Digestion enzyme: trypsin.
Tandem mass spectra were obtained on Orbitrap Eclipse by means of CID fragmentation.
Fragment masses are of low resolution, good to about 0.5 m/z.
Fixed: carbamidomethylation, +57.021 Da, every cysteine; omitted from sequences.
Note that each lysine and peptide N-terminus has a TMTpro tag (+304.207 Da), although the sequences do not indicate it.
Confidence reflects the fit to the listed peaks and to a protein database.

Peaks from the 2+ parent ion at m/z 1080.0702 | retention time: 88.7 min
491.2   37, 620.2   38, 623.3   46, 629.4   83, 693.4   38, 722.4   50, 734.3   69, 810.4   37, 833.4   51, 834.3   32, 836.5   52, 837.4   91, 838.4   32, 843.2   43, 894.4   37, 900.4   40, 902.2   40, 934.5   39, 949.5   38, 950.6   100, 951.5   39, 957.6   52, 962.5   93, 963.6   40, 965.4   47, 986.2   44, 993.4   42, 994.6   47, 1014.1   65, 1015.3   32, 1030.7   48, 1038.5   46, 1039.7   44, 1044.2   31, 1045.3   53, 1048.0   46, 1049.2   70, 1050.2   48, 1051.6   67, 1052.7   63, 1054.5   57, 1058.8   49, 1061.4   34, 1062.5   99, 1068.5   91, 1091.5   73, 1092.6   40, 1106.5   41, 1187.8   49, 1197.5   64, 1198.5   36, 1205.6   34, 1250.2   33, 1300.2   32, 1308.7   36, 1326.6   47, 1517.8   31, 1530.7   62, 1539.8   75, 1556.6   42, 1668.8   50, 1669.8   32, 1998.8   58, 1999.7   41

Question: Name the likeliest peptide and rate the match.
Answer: WENVEEPNLDELLVR (prob. 0.99)

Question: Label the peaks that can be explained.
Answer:
* 491.2 = b(1)
* 620.2 = b(2)
* 629.4 = y(5)
* 734.3 = b(3)
* 833.4 = b(4)
* 834.3 = b(4) M+1
* 962.5 = b(5)
* 963.6 = b(5) M+1
* 1068.5 = y(9)
* 1091.5 = b(6)
* 1092.6 = b(6) M+1
* 1197.5 = y(10)
* 1198.5 = y(10) M+1
* 1326.6 = y(11)
* 1530.7 = b(10)
* 1539.8 = y(13)
* 1668.8 = y(14)
* 1669.8 = y(14) M+1

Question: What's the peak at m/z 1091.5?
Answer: The signal at m/z 1091.5 is annotated b(6): the first 6 residues (WENVEE), charge 1+.